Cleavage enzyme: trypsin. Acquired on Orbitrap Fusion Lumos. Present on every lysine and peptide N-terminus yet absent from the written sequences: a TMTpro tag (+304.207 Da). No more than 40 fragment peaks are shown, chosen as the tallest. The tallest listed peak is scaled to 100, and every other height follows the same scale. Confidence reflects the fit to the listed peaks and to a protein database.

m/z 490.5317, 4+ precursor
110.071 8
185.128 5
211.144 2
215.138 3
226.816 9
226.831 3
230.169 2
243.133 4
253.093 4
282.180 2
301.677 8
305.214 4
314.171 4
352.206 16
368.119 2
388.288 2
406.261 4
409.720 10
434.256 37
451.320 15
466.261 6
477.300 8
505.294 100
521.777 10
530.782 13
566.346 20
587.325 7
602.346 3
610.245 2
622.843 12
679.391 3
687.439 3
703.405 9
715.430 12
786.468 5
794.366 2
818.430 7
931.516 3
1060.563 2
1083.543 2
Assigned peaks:
- y1, 451.32
- y2, 566.35
- y3, 703.41
- y3++, 352.21
- y4, 818.43
- y4++, 409.72
- y5, 931.52
- y5++, 466.26
- y6, 1060.56
- y6++, 530.78
- y7++, 587.33
- y8++, 622.84
- y9++, 679.39
- b1, 434.26
- b2, 505.29
- b3, 602.35
- b4, 715.43
- b5, 786.47
- y6-H2O++, 521.78
- a1, 406.26
- a2, 477.30
- a4, 687.44
- internal-LA, 185.13
- internal-PL, 211.14
- internal-IE-CO, 215.14
- internal-IE, 243.13
- internal-DH, 253.09
- internal-APL, 282.18
- internal-AIE, 314.17
- internal-DHD, 368.12
- Imm-H, 110.07
- intact tag, 305.21
Top hit: EAPLAIELDHDK
Estimated confidence: firm, 99%
Elemental formula: C75[13C]14H145N17[15N]4O27
Mass error: +0.4 ppm
Share of listed intensity explained: 92%
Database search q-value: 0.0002
Precursor neutral mass: 1958.098 Da
Order not fixed by the main ion series: none